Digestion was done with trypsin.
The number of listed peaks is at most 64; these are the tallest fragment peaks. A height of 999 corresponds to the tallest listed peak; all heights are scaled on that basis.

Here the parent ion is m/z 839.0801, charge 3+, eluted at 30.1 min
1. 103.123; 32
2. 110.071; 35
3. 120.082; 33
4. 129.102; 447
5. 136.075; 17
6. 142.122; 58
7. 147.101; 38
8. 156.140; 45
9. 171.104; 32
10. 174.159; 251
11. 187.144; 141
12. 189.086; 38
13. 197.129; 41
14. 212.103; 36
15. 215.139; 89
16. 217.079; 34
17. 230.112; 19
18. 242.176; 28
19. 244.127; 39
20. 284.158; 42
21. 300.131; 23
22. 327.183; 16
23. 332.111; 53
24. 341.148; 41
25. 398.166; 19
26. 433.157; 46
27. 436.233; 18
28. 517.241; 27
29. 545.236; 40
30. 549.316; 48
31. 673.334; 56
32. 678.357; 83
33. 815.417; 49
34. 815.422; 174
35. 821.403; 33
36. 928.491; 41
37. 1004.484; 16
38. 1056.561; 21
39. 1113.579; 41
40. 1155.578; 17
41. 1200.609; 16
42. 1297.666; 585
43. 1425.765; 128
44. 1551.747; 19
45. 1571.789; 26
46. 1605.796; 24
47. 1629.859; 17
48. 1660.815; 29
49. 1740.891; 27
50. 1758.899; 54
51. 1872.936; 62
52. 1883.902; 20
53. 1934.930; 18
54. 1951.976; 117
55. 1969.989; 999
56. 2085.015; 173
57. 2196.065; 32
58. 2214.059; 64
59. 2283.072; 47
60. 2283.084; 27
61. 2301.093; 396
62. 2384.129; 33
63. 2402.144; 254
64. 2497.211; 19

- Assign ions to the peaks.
  - 436.23: y3
- 549.32: y4
- 678.36: y5
- 815.42: y6
- 928.49: y7
- 1056.56: y9
- 1113.58: y10
- 1200.61: y11
- 1297.67: y12
- 1425.77: y13
- 1629.86: y15
- 815.42: y15 2+
- 1758.90: y16
- 1872.94: y17
- 1969.99: y18
- 2085.02: y19
- 2214.06: y20
- 2301.09: y21
- 2402.14: y22
- 215.14: b2
- 1740.89: y16-H2O
- 1951.98: y18-H2O
- 2196.07: y20-H2O
- 2283.08: y21-H2O
- 2384.13: y22-H2O
- 197.13: b2-H2O
- 284.16: b3-H2O
- 187.14: a2
- 189.09: int(TS)
- 212.10: int(PN)
- 332.11: int(SED)
- 341.15: int(PNE)
- 398.17: int(PNEG)
- 433.16: int(TSED)
- 545.24: int(PNEGF)
- 673.33: int(PNEGFK)
- 110.07: imm(H)
- 120.08: imm(F)

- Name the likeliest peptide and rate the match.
  ITSEDPNEGFKPSGGALHELNFR
Confidence: almost certain
Not ruled out: none

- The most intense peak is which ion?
  Identity of m/z 1969.989: y18 - the last 18 residues (PNEGFKPSGGALHELNFR), charge 1+.

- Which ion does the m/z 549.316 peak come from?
  Assignment for m/z 549.316: y4, i.e. the last 4 residues (LNFR), charge 1+.

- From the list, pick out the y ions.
  y3, y4, y5, y6, y7, y9, y10, y11, y12, y13, y15, y16, y17, y18, y19, y20, y21 and y22.